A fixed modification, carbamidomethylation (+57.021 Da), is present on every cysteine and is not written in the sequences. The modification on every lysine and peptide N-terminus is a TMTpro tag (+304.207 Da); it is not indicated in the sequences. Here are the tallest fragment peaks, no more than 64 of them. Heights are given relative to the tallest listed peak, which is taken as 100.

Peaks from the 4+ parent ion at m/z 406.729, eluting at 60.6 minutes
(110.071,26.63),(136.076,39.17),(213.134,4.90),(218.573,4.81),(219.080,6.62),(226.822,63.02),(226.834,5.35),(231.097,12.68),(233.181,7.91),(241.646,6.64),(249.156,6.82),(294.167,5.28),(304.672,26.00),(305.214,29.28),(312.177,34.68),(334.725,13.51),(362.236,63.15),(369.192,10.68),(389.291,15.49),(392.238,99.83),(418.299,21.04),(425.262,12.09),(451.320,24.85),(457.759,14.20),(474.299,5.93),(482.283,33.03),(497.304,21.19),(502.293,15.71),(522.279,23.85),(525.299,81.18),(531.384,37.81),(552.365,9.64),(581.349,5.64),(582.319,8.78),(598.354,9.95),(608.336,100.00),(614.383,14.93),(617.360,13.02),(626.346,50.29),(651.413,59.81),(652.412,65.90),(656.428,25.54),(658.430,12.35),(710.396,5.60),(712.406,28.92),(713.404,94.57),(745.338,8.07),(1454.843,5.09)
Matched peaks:
110.071	imm. H
213.134	y3^2
241.646	y4^2
294.167	y2-H2O
305.214	cleaved tag
312.177	y2
334.725	b3^2
392.238	b4^2
418.299	b1
425.262	y3
457.759	b5^2
482.283	y4
522.279	b6^2
531.384	b2
581.349	y5
710.396	y6
Leading candidate: LLHDMEVGIHR [0.50] or LIHDMEVGIHR [0.50]
Observed mass: 1622.887 Da

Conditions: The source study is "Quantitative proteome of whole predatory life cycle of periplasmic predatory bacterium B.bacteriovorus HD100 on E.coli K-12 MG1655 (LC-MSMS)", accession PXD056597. Species of origin: Bdellovibrio bacteriovorus HD100. The sample: strain: HD100 and K-12 MG1655; material: cell pellet; genotype: wild type; medium: Ca/HEPES buffer. The protease here was trypsin. Measured on Orbitrap Fusion Lumos.